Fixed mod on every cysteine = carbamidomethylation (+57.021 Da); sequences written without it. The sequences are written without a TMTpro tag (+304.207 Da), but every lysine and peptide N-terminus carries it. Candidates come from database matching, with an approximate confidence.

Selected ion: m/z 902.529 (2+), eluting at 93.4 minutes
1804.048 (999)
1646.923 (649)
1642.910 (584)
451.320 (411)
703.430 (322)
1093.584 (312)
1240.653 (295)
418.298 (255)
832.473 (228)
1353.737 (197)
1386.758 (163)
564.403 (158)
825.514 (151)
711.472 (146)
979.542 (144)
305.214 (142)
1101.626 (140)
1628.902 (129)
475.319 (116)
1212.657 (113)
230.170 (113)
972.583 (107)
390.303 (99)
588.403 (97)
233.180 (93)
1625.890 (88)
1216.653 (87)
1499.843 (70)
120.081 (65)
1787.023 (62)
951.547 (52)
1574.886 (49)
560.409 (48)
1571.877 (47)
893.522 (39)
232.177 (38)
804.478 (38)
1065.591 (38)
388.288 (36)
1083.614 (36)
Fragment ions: y1 (451.320), y2 (564.403), y3 (711.472), y4 (825.514), y5 (972.583), y6 (1101.626), y7 (1216.653), y9 (1386.758), b1 (418.298), b2 (475.319), b3 (588.403), b4 (703.430), b5 (832.473), b6 (979.542), b7 (1093.584), b8 (1240.653), b9 (1353.737), y6-H2O (1083.614), a1 (390.303), a3 (560.409), a5 (804.478), a6 (951.547), a7 (1065.591), a8 (1212.657), prec-H2O^2 (893.522), prec (1804.048), imm(F) (120.081), intact tag (305.214)
Likeliest peptide: LGLDEFNFIK, 0.99
Molecular formula: C73[13C]14H136N14[15N]4O22; Theoretical neutral mass: 1803.0428 Da; Matched intensity: 72%; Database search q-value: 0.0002; Precursor neutral mass: 1803.043 Da

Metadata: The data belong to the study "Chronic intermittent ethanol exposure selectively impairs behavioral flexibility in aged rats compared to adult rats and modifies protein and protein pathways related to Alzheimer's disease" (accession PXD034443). The sample comes from Rattus norvegicus. Sample details: material: hippocampus; time: aged (70 weeks old at start); tmt mix: ethanol gavage and water gavage rats; fraction: 11. The digestion used trypsin. Which instrument? Q Exactive HF.